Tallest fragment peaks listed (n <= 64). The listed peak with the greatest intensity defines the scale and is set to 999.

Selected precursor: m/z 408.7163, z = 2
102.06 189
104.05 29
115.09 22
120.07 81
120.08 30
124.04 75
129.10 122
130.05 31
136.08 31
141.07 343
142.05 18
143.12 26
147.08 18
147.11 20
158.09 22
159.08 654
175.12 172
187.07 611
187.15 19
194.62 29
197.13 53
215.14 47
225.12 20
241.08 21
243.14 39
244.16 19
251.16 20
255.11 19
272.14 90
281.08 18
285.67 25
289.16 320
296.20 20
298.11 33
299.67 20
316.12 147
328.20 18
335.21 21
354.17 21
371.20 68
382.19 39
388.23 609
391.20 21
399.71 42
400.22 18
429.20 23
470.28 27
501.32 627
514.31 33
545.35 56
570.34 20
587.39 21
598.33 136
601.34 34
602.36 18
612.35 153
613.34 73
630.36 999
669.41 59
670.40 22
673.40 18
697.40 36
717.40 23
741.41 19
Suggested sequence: GEELVNR, 98%
Elemental formula: C33H57N11O13; Error: +5.3 ppm; Backbone bonds with an ion: 5 of 6; Source protein: asparaginase (SAMN02745219_01028, A0A1M6DWQ6); Measured neutral mass: 815.418 Da; Stretches of unproven order: G1-E2
Peaks accounted for: y1 = 175.12, y2 = 289.16, y3 = 388.23, y4 = 501.32, y4²⁺ = 251.16, y5 = 630.36, b2 = 187.07, b3 = 316.12, b4 = 429.20, y1-NH3 = 158.09, y2-NH3 = 272.14, y3-NH3 = 371.20, y5-H2O = 612.35, y5-NH3 = 613.34, b3-H2O = 298.11, a2 = 159.08, prec-H2O²⁺ = 399.71, int. EL-CO = 215.14, int. EL-H2O = 225.12, int. EL = 243.14, immonium E = 102.06

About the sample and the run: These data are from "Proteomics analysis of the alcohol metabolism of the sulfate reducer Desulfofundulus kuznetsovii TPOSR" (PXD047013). The sample was taken from Desulfofundulus sp. TPOSR. Sample conditions: strain: TPOSR (DSM 110707); genome: GCF_011393055.1; material: cells; time: mid-exponential phase. The protease here was trypsin. These are HCD spectra acquired on Orbitrap Exploris 480.